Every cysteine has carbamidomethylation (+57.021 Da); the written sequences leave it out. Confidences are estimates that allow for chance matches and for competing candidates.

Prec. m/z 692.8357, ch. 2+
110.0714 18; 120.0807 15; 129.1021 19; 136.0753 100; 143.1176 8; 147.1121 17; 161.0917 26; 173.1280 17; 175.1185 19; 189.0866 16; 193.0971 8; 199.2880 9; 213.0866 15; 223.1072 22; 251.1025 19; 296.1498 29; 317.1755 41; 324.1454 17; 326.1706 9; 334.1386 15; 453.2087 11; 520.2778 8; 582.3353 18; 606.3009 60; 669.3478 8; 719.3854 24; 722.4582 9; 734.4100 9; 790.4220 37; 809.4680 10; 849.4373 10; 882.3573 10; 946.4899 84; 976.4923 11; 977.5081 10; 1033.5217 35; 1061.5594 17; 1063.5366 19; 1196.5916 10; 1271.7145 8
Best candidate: TSYSPDLTELMK - high, 99%
PTMs: none; Elemental formula: C60H97N13O22S; Calculated mass: 1383.6592 Da; Intensity explained: 43%; Bonds covered: 7 of 11; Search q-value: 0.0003; Precursor neutral mass: 1383.657 Da
Marked peaks:
y1-H2O 129.1021
imm Y 136.0753
y1 147.1121
a2 161.0917
b2 189.0866
int PDL 326.1706
b3-H2O 334.1386
y4 520.2778
int PDLTEL 669.3478
y6 734.4100
y7 849.4373
y8 946.4899
y9 1033.5217
y10 1196.5916
Looks chimeric with: GYTSWAIGLTCR (2+), giving y1 175.1185, y5 606.3009, y6 719.3854, y7 790.4220, y9 1063.5366

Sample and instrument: The sample was prepared from Schistosoma mansoni. Sample conditions: material: esophageal fragment of adult worm; time: adult, 45 days after mouse infection. Protease used: trypsin. The peptides were measured on Q Exactive HF.